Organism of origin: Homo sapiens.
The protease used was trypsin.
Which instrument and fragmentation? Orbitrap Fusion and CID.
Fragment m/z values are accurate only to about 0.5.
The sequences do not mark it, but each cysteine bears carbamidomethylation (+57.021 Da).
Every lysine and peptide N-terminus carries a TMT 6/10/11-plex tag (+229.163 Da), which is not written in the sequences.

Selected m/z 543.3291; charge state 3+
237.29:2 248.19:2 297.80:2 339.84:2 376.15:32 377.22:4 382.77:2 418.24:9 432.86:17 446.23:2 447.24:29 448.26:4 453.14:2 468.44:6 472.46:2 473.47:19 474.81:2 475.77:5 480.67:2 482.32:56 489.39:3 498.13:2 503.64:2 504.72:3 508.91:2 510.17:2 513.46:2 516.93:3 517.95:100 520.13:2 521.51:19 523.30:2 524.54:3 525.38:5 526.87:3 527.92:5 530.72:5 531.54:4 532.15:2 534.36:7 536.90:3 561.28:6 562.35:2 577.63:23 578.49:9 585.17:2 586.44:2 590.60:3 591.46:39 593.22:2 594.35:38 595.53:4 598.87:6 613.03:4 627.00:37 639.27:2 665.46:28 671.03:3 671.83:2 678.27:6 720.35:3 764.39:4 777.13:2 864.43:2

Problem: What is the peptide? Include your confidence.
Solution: PHTLWVAFAK
Confidence: very high

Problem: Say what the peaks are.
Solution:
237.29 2 n/a
248.19 2 n/a
297.80 2 n/a
339.84 2 n/a
376.15 32 y1
377.22 4 y1 isotope
382.77 2 y5 2+
418.24 9 n/a
432.86 17 b5 2+
446.23 2 b2-H2O
447.24 29 y2
448.26 4 y2 isotope
453.14 2 n/a
468.44 6 n/a
472.46 2 n/a
473.47 19 b6-H2O 2+
474.81 2 n/a
475.77 5 y6 2+
480.67 2 n/a
482.32 56 b6 2+
489.39 3 n/a
498.13 2 n/a
503.64 2 n/a
504.72 3 n/a
508.91 2 n/a
510.17 2 n/a
513.46 2 n/a
516.93 3 n/a
517.95 100 b7 2+
520.13 2 n/a
521.51 19 n/a
523.30 2 n/a
524.54 3 n/a
525.38 5 n/a
526.87 3 n/a
527.92 5 n/a
530.72 5 n/a
531.54 4 n/a
532.15 2 n/a
534.36 7 n/a
536.90 3 n/a
561.28 6 n/a
562.35 2 n/a
577.63 23 n/a
578.49 9 n/a
585.17 2 n/a
586.44 2 n/a
590.60 3 n/a
591.46 39 b8 2+
593.22 2 n/a
594.35 38 y3
595.53 4 y3 isotope
598.87 6 n/a
613.03 4 n/a
627.00 37 b9 2+
639.27 2 n/a
665.46 28 y4
671.03 3 n/a
671.83 2 n/a
678.27 6 b4
720.35 3 n/a
764.39 4 y5
777.13 2 n/a
864.43 2 b5

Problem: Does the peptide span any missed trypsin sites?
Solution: No site was missed.

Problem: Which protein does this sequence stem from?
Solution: Pre-mRNA-splicing factor SYF1 (XAB2, Q9HCS7), residues 394 to 403.

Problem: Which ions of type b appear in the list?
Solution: b4, b5, b6, b7, b8 and b9.

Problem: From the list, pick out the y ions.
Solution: y1, y2, y3, y4, y5 and y6.